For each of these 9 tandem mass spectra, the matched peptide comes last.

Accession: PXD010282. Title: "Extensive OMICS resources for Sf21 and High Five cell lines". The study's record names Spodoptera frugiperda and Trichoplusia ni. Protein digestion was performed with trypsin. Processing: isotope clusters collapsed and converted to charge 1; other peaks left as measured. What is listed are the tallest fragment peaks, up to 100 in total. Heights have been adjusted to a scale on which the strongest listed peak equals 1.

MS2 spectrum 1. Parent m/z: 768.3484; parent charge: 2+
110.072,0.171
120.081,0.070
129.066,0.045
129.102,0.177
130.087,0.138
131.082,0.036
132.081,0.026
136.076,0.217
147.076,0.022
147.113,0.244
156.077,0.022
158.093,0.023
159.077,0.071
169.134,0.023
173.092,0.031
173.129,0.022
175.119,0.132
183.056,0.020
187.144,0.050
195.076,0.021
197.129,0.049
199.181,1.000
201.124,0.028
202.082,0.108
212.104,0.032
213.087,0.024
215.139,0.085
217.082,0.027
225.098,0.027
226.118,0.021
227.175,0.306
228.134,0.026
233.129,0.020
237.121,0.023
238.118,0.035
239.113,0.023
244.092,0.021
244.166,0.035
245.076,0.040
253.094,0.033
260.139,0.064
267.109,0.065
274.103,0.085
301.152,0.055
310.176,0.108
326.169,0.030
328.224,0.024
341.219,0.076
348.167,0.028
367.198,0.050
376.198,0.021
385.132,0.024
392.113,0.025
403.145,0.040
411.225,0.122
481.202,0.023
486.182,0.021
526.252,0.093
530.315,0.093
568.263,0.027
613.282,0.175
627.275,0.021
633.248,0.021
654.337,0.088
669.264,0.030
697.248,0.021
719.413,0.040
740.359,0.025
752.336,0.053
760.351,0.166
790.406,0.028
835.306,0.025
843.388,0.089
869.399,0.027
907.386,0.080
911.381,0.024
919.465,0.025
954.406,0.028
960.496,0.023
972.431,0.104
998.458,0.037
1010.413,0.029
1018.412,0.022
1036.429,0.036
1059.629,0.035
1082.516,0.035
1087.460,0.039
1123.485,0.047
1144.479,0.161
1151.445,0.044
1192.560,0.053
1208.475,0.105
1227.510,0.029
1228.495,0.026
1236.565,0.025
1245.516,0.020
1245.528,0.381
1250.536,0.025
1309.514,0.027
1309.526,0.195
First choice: IITGDEM[+15.9949]FSDTYK
P(correct): 0.99
Other possibilities: none close
Mass error: -2.5 ppm
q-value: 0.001
Fragment ions: y1 at 147.113, y2 at 310.176, y3 at 411.225, y4 at 526.252, y5 at 613.282, y6 at 760.351, y7 at 907.386, y8 at 1036.429, y9 at 1151.445, y10 at 1208.475, y11 at 1309.526, b2 at 227.175, b3 at 328.224, y1-H2O at 129.102, y1-NH3 at 130.087, y7-CH4SO at 843.388, y8-CH4SO at 972.431, y8-H2O at 1018.412, y9-CH4SO at 1087.460, y10-CH4SO at 1144.479, y11-CH4SO at 1245.528, a2 at 199.181, internal TG-CO at 131.082, internal TG at 159.077, internal IT-CO at 187.144, internal IT-H2O at 197.129, internal IT at 215.139, internal DT at 217.082, internal DE at 245.076, internal TGD at 274.103, internal DEM[+15.9949] at 392.113, internal TGDE at 403.145, Imm-F at 120.081, Imm-Y at 136.076

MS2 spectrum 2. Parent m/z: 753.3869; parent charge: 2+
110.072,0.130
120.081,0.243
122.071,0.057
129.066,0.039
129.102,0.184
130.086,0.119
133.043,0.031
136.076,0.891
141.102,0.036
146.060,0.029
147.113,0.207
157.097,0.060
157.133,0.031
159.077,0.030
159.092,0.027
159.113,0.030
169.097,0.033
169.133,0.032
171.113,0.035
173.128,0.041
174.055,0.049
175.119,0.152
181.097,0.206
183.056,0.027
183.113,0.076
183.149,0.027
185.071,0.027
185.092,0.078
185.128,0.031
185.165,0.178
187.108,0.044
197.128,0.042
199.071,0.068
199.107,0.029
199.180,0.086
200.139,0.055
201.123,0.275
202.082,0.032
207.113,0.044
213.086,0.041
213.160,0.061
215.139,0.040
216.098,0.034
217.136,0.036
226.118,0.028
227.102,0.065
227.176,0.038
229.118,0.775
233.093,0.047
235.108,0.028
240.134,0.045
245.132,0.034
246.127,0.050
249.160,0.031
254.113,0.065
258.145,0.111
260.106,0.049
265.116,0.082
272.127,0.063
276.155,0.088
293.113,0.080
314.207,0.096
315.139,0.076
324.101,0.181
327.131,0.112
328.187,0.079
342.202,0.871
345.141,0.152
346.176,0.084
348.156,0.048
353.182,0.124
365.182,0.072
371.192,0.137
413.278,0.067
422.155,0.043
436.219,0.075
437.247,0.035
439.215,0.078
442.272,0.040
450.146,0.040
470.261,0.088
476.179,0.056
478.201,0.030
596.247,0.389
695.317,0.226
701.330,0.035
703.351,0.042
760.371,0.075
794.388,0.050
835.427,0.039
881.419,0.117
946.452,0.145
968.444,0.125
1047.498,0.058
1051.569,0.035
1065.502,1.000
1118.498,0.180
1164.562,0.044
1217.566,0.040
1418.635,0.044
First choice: IDLVPSSVVC[+57.0215]AW[+31.9898]K
P(correct): 0.90
Other possibilities: none close
Mass error: -0.2 ppm
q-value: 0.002
Fragment ions: y1 at 147.113, y2 at 365.182, y3 at 436.219, y4 at 596.247, y5 at 695.317, y6 at 794.388, y7 at 881.419, y8 at 968.444, y9 at 1065.502, y10 at 1164.562, b2 at 229.118, b3 at 342.202, y1-H2O at 129.102, y1-NH3 at 130.086, y2-NH3 at 348.156, y9-H2O at 1047.498, a2 at 201.123, a3 at 314.207, internal PS-CO at 157.097, internal SV-CO at 159.113, internal SV-H2O at 169.097, internal VP-CO at 169.133, internal PS at 185.092, internal LV-CO at 185.165, internal SV at 187.108, internal VP at 197.128, internal LV at 213.160, internal VC[+57.0215] at 260.106, internal DLV at 328.187, internal VPSS at 371.192, internal C[+57.0215]AW[+31.9898] at 450.146, internal PSSVV at 470.261, Imm-C(cam) at 133.043, Imm-W at 159.092

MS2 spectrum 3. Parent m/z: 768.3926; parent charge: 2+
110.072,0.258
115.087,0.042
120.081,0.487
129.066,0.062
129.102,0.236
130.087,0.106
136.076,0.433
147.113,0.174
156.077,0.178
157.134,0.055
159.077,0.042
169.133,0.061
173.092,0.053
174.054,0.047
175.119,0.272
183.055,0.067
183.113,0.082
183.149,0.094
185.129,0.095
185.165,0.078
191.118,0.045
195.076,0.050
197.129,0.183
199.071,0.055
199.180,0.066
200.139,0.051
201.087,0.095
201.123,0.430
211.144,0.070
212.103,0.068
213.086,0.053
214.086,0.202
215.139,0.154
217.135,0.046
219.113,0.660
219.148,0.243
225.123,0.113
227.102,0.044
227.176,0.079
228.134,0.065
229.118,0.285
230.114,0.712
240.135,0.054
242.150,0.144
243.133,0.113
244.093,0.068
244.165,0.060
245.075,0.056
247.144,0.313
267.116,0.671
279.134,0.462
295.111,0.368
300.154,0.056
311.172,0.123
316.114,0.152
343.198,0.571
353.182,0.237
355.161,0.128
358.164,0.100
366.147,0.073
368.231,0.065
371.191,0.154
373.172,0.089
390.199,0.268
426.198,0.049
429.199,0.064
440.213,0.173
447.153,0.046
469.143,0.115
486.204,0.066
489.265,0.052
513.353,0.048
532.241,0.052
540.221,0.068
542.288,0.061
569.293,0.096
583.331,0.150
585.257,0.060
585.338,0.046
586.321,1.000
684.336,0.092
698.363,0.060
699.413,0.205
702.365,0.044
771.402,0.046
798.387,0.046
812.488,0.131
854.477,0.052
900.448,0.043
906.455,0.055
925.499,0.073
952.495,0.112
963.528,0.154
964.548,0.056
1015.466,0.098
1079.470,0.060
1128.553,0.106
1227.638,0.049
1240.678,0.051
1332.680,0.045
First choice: YMAEDILLPVNEK as its M+1 isotope
P(correct): 0.99
Other possibilities: none close
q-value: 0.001
Fragment ions: y1 at 147.113, y3 at 390.199, y4 at 489.265, y5 at 586.321, y7 at 812.488, y11 at 1240.678, b2 at 295.111, b3 at 366.147, y1-H2O at 129.102, y1-NH3 at 130.087, y3-NH3 at 373.172, y5-NH3 at 569.293, a2 at 267.116, internal PVN at 311.172, internal AED at 316.114, internal EDI at 358.164, internal AEDI at 429.199, internal PVNE at 440.213, internal MAED at 447.153, Imm-Y at 136.076

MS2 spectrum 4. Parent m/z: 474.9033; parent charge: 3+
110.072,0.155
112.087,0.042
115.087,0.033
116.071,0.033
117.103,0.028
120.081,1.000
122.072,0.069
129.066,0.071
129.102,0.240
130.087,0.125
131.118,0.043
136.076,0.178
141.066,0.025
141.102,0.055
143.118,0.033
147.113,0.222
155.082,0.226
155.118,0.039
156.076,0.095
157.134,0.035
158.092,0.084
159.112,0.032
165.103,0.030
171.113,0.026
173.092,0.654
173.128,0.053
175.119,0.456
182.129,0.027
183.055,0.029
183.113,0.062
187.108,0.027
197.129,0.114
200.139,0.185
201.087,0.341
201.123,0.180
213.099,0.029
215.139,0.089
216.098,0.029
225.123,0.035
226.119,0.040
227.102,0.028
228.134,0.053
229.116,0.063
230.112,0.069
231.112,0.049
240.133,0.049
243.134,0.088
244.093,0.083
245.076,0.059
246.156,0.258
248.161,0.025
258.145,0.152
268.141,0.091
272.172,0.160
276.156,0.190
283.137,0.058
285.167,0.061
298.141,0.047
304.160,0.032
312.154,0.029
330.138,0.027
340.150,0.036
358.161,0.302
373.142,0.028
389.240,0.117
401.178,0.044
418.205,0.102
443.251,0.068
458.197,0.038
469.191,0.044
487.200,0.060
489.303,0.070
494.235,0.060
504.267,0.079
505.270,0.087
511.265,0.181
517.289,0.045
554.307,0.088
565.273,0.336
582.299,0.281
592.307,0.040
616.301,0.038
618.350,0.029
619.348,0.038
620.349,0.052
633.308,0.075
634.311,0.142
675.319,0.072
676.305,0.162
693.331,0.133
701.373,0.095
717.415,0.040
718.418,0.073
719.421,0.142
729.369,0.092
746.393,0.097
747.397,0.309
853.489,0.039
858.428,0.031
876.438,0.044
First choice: QRPEAFQFNER as its M+1 isotope
P(correct): 0.99
Other possibilities: none close
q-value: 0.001
Fragment ions: y1 at 175.119, y2 at 304.160, y3 at 418.205, y4 at 565.273, y4^2+ at 283.137, y5 at 693.331, b2 at 285.167, b4 at 511.265, b5 at 582.299, b6 at 729.369, y1-NH3 at 158.092, y3-NH3 at 401.178, y5-H2O at 675.319, y5-NH3 at 676.305, b2-NH3 at 268.141, b4-NH3 at 494.235, a5 at 554.307, a6 at 701.373, internal PEA at 298.141, Imm-R-NH3 at 112.087, Imm-F at 120.081

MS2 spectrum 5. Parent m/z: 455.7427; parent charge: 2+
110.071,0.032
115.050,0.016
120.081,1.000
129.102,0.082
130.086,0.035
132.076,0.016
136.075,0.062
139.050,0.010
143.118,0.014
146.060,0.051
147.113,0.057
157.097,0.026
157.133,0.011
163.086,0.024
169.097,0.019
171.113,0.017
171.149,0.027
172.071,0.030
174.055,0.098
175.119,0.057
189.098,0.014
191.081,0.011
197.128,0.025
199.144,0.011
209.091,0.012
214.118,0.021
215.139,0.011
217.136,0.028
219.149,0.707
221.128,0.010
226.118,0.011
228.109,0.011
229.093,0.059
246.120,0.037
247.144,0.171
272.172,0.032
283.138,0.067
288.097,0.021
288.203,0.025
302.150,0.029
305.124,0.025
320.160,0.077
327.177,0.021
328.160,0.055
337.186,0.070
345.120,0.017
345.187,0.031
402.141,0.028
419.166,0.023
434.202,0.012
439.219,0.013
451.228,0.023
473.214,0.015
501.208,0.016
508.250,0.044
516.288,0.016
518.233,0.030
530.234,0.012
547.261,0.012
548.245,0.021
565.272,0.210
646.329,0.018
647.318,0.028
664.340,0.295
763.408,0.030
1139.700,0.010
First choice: FVVGGNW[+3.9949]K
P(correct): 0.90
Other possibilities: none close
Mass error: -0.0 ppm
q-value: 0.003
Fragment ions: y1 at 147.113, y2 at 337.186, y3 at 451.228, y4 at 508.250, y5 at 565.272, y5^2+ at 283.138, y6 at 664.340, y7 at 763.408, b2 at 247.144, y1-H2O at 129.102, y1-NH3 at 130.086, y2-NH3 at 320.160, y3-NH3 at 434.202, y5-NH3 at 548.245, y6-NH3 at 647.318, a2 at 219.149, internal GG at 115.050, internal VG at 157.097, internal VV-CO at 171.149, internal GN at 172.071, internal VV at 199.144, internal VGG at 214.118, internal GGN at 229.093, internal NW[+3.9949] at 305.124, internal VGGN at 328.160, internal GGNW[+3.9949] at 419.166, Imm-F at 120.081

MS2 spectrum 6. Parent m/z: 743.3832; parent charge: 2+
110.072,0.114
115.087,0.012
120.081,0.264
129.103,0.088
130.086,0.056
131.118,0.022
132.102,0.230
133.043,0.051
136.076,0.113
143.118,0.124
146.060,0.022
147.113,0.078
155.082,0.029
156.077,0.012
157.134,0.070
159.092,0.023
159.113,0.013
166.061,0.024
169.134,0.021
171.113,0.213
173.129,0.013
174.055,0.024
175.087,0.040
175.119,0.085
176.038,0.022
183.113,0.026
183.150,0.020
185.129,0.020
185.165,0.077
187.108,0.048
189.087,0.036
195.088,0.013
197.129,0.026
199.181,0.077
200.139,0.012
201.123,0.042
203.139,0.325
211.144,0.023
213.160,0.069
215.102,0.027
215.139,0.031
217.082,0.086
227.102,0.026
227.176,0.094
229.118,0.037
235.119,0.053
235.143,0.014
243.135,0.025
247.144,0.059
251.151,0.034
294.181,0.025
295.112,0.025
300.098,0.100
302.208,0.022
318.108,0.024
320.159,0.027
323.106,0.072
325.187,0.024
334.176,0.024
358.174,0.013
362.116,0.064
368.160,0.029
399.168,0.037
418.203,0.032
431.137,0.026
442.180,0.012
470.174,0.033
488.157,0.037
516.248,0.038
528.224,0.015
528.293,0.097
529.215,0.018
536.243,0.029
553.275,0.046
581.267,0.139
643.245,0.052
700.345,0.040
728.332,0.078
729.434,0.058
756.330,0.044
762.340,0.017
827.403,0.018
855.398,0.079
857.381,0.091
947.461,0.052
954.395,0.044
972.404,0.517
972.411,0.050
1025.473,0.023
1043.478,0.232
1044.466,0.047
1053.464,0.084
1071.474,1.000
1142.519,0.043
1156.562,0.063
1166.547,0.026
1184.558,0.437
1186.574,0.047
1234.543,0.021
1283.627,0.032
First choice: SELGGHFEDVIVAL
P(correct): 0.99
Other possibilities: none close
Mass error: +0.5 ppm
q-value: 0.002
Fragment ions: y1 at 132.102, y2 at 203.139, y3 at 302.208, b2 at 217.082, b6 at 581.267, b7 at 728.332, b8 at 857.381, b9 at 972.404, b10 at 1071.474, b10^2+ at 536.243, b11 at 1184.558, b12 at 1283.627, y2-H2O at 185.129, b9-H2O at 954.395, b10-H2O at 1053.464, b11-H2O at 1166.547, a2 at 189.087, a6 at 553.275, a7 at 700.345, a10 at 1043.478, a11 at 1156.562, internal LG-CO at 143.118, internal LG at 171.113, internal VI-CO at 185.165, internal DV-CO at 187.108, internal GH at 195.088, internal VI at 213.160, internal DV at 215.102, internal EL-CO at 215.139, internal EL at 243.135, Imm-H at 110.072, Imm-F at 120.081

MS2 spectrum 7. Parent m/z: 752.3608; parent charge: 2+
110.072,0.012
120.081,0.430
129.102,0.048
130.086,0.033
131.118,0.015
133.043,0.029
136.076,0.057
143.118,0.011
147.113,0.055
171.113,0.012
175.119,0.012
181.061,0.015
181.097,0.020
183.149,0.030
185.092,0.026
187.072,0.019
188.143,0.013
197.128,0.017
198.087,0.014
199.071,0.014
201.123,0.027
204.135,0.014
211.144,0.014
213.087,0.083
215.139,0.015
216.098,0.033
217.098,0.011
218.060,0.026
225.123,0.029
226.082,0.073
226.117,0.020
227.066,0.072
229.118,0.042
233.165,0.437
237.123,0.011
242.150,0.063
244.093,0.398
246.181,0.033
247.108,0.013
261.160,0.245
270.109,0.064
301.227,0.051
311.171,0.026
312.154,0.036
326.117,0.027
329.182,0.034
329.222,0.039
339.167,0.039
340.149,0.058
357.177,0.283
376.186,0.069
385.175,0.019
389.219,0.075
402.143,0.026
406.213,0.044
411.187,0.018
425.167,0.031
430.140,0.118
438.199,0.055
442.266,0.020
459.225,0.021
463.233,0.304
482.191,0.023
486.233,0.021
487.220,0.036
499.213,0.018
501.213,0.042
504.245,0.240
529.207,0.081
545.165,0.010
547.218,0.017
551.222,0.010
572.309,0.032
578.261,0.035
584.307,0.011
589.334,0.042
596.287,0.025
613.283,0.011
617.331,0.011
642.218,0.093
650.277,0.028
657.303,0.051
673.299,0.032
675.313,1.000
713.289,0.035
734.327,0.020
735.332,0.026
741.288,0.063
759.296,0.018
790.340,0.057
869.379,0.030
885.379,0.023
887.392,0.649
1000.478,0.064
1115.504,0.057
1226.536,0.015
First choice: FLQDIPDPDGC[+57.0215]VK
P(correct): 0.99
Other possibilities: none close
Mass error: -0.3 ppm
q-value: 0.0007
Fragment ions: y1 at 147.113, y2 at 246.181, y3 at 406.213, y4 at 463.233, y5 at 578.261, y6 at 675.313, y7 at 790.340, y8 at 887.392, y9 at 1000.478, y10 at 1115.504, b2 at 261.160, b3 at 389.219, b4 at 504.245, b5 at 617.331, y1-H2O at 129.102, y1-NH3 at 130.086, y6-H2O at 657.303, y8-H2O at 869.379, y11-NH3 at 1226.536, y11-H2O^2+ at 613.283, b4-H2O at 486.233, b4-NH3 at 487.220, a2 at 233.165, a5 at 589.334, internal IP-CO at 183.149, internal PD-CO at 185.092, internal DI-CO at 201.123, internal IP at 211.144, internal PD at 213.087, internal QD-CO at 216.098, internal GC[+57.0215] at 218.060, internal DI at 229.118, internal LQ at 242.150, internal QD at 244.093, internal PDG at 270.109, internal LQD at 357.177, internal PDPD at 425.167, internal PDGC[+57.0215] at 430.140, internal PDPDG at 482.191, internal PDGC[+57.0215]V at 529.207, internal PDPDGC[+57.0215] at 642.218, Imm-F at 120.081, Imm-C(cam) at 133.043

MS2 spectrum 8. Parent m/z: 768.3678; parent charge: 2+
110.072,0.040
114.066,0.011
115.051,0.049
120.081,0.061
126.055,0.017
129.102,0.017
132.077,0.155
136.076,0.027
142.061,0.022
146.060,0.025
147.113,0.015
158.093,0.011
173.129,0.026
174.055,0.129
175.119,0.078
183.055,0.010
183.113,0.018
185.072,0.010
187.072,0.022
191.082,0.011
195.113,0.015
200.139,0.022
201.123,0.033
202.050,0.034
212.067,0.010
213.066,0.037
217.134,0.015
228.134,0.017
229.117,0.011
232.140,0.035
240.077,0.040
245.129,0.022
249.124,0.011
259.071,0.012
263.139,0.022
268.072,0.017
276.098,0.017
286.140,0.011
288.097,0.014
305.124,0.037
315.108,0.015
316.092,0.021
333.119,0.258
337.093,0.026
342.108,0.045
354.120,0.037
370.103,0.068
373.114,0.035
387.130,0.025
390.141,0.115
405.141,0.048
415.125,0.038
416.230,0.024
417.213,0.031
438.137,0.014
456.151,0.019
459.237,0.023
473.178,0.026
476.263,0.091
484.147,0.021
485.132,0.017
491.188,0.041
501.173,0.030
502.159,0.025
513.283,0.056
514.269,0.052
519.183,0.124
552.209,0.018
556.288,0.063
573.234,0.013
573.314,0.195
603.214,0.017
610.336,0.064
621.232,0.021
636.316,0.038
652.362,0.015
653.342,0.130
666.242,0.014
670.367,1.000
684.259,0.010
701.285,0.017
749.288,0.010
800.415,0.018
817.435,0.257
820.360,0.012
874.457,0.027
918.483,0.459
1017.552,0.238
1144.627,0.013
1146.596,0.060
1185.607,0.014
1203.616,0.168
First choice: NW[+31.9898]GEVTFPPPFGR
P(correct): 0.90
Other possibilities: none close
Mass error: +0.4 ppm
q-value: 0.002
Fragment ions: y1 at 175.119, y2 at 232.140, y4 at 476.263, y5 at 573.314, y6 at 670.367, y7 at 817.435, y8 at 918.483, y9 at 1017.552, y10 at 1146.596, y11 at 1203.616, b2 at 333.119, b3 at 390.141, b4 at 519.183, y1-NH3 at 158.093, y4-NH3 at 459.237, y5-NH3 at 556.288, y6-NH3 at 653.342, y7-NH3 at 800.415, y11-H2O at 1185.607, b2-H2O at 315.108, b2-NH3 at 316.092, b3-NH3 at 373.114, b4-H2O at 501.173, b4-NH3 at 502.159, b6-H2O at 701.285, a2 at 305.124, a4 at 491.188, internal VT-CO at 173.129, internal VT-H2O at 183.113, internal GE at 187.072, internal PP at 195.113, internal VT at 201.123, internal FP-CO at 217.134, internal EV at 229.117, internal FP at 245.129, internal TF at 249.124, internal W[+31.9898]G at 276.098, internal GEV at 286.140, internal W[+31.9898]GE-H2O at 387.130, internal W[+31.9898]GE at 405.141, Imm-F at 120.081

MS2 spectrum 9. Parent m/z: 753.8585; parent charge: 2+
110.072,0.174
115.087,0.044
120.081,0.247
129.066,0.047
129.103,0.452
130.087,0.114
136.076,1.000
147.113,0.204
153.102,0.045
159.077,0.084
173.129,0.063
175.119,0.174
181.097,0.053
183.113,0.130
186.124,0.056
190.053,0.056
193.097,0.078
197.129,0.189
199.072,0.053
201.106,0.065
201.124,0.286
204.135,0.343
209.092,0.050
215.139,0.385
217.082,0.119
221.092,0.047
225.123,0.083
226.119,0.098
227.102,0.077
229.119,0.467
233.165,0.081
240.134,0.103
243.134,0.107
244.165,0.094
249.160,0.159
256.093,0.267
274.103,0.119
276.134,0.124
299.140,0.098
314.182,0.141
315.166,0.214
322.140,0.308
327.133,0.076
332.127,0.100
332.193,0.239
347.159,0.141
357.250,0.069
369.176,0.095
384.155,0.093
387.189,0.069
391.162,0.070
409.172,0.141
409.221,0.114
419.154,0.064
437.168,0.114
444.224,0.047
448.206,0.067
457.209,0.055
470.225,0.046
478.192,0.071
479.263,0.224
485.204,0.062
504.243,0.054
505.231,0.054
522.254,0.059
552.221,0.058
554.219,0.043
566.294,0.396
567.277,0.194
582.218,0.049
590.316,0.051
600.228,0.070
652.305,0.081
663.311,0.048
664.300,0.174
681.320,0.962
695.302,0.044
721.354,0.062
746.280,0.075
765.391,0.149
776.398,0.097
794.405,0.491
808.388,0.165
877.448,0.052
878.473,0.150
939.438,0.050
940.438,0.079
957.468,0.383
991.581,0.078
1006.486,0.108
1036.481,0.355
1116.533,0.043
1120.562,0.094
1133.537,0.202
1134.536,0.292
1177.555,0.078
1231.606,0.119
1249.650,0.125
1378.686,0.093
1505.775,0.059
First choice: EIEPPMSMSDQLK as its M+2 isotope
P(correct): 0.90
Other possibilities: none close
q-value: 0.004
Species: Spodoptera frugiperda
Fragment ions: y1 at 147.113, y5 at 590.316, y6 at 721.354, y7 at 808.388, y8 at 939.438, y9 at 1036.481, y10 at 1133.537, y10^2+ at 567.277, b2 at 243.134, y1-H2O at 129.103, y1-NH3 at 130.087, b2-H2O at 225.123, a2 at 215.139, y8 isotope at 940.438, y10 isotope at 1134.536